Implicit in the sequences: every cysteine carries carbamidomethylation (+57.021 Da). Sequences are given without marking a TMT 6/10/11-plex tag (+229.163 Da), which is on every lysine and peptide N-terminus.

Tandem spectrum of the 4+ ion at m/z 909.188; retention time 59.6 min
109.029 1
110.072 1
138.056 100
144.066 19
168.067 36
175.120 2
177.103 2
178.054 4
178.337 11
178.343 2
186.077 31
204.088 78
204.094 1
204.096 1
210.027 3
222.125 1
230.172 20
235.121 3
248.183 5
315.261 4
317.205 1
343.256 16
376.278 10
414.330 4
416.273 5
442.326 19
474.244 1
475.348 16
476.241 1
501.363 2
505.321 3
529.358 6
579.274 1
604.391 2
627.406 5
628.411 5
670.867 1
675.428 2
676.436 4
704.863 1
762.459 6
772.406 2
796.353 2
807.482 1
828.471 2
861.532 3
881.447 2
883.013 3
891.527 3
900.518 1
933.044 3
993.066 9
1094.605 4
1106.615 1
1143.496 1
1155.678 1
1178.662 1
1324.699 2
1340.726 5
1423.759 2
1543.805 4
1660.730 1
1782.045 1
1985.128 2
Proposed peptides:
  LVPHMNVSAVEK carrying about 1851 Da of N-glycan of unsettled composition, taking the precursor as the M+1 isotope peak (highly likely)
Assignments: 376.278 -> y1 +K, 505.321 -> y2 +E, 604.391 -> y3 +V, 675.428 -> y4 +A, 762.459 -> y5 +S, 861.532 -> y6 +V, 1106.615 -> y8 +MN, 1340.726 -> y10 +PH, 670.867 -> y10++, 343.256 -> b1 +L, 442.326 -> b2 +V, 676.436 -> b4 +PH, 807.482 -> b5 +M, 1178.662 -> b9, 315.261 -> a1, 414.330 -> a2, 138.056 -> HexNAc fragment oxonium, 144.066 -> HexNAc fragment oxonium, 168.067 -> HexNAc-2H2O oxonium, 186.077 -> HexNAc-H2O oxonium, 204.088 -> HexNAc oxonium, 891.527 -> Y0++, 993.066 -> Y1++, 1094.605 -> Y2++, 1782.045 -> Y0, 1985.128 -> Y1, 235.121 -> int. PH, 579.274 -> int. PHMNV, 110.072 -> immonium H, 230.172 -> cleaved tag

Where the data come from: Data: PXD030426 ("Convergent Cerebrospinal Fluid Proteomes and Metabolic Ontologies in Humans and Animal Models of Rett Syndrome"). Species listed for the study: Homo sapiens and Rattus norvegicus. The study compares proteomes of wild type and Mecp2 knockout rat cortex, hippocampus and cerebrospinal fluid at postnatal day 25, cerebrospinal fluid of Rett syndrome patients before and after recombinant IGF-1 treatment, and LUHMES neurons carrying Mecp2 knockout or disease-associated point mutations. Tissue and cell samples were TMT-labelled; cerebrospinal fluid was measured label-free. Only two TMT pooled runs are deposited here. The sample was digested using trypsin. Setup: Orbitrap Fusion Lumos, HCD.